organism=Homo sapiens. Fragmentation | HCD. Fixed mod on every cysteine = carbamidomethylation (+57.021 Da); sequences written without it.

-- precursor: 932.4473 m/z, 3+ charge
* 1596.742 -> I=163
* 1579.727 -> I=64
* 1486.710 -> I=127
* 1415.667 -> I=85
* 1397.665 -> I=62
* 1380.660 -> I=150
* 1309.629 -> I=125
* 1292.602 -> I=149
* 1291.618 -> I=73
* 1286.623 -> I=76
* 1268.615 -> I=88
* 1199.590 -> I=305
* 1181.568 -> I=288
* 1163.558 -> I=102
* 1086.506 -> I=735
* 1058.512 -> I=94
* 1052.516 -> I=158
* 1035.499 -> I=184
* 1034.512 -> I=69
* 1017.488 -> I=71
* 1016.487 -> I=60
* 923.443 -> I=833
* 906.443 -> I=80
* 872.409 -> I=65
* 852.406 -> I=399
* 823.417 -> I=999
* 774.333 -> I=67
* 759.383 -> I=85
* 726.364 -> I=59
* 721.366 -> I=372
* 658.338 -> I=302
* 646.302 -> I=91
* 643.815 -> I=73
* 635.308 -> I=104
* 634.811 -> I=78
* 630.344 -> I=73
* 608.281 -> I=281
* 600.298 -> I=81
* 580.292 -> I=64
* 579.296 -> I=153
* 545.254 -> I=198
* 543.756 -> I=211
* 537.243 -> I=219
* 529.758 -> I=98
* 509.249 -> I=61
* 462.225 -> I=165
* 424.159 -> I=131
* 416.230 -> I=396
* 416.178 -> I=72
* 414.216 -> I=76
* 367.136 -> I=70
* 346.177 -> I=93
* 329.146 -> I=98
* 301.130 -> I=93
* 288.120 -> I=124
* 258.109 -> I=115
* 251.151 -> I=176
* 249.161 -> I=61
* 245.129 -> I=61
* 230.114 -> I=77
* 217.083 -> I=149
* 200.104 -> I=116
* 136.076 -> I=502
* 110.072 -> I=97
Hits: {"DNHGIALMAYISEAQEQTPFYHLF": 0.99}
Theoretical neutral mass: 2794.3061 Da
Intensity explained: 91%
Protein's organism: Homo sapiens
Observed mass: 2794.320 Da
Fragment assignments:
ion	m/z
imm H	110.072
imm Y	136.076
AQ internal	200.104
SE internal	217.083
QT internal	230.114
PF internal	245.129
HL internal	251.151
QE internal	258.109
SEA internal	288.120
YH internal	301.130
EAQ internal	329.146
TPF internal	346.177
b3	367.136
YHL internal	414.216
SEAQ internal	416.178
y3	416.230
b4	424.159
b9 2+	462.225
a5	509.249
b5	537.243
b10 2+	543.756
PFYH internal	545.254
y4	579.296
b11 2+	600.298
b6	608.281
b12-H2O 2+	634.811
b12-NH3 2+	635.308
b12 2+	643.815
PFYHL internal	658.338
b7	721.366
y5	726.364
y6	823.417
b8	852.406
b16 2+	872.409
b9	923.443
y8-H2O	1034.512
y8	1052.516
a10	1058.512
b10	1086.506
y9-H2O	1163.558
y9	1181.568
b11	1199.590
b12-H2O	1268.615
b12	1286.623
y10-H2O	1291.618
y10-NH3	1292.602
y10	1309.629
y11	1380.660
b13-H2O	1397.665
b13	1415.667
b14	1486.710
y13	1596.742